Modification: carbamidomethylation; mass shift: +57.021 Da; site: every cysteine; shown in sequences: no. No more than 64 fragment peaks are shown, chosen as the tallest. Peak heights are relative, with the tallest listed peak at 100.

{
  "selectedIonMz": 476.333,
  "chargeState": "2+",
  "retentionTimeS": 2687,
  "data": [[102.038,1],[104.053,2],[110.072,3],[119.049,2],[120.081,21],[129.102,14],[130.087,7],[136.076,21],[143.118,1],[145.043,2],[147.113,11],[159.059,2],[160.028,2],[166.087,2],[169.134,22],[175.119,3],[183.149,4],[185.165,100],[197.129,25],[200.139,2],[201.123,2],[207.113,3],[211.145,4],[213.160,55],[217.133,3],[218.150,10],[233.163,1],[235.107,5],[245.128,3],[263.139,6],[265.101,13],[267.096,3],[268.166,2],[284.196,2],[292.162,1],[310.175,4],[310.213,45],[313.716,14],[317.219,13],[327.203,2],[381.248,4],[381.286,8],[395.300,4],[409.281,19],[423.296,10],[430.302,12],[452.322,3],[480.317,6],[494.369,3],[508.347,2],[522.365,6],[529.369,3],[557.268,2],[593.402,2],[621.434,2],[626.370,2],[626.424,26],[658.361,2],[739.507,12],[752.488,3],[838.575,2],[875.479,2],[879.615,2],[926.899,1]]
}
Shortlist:
#1 IVLPVLVAK, almost certain
PTMs: none | Formula: C47H86N10O10 | Theoretical neutral mass: 950.6528 Da | Backbone bonds with an ion: 8 of 8 | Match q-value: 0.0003 | Neutral mass: 950.651 Da
Assignments: 185.165: a2, 213.160: b2, 310.213: int. VLP, 626.424: y6, 197.129: int. PV, 169.134: int. PV-CO, 409.281: int. VLPV, 313.716: y6++, 129.102: y1-H2O, 317.219: y3, 739.507: y7, 430.302: y4, 147.113: y1, 423.296: b4, 218.150: y2, 130.087: y1-NH3, 522.365: b5, 480.317: int. PVLVA, 211.145: int. LP, 395.300: a4, 183.149: int. LP-CO, 529.369: y5, 494.369: a5, 838.575: y8, 200.139: y2-H2O, 201.123: y2-NH3, 284.196: int. LVA

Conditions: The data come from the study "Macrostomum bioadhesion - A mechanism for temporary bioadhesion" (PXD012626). The sample was obtained from Macrostomum lignano. Conditions of this sample: strain: DV1. Enzyme used for proteolysis: trypsin. Spectra from Q Exactive, fragmentation method HCD.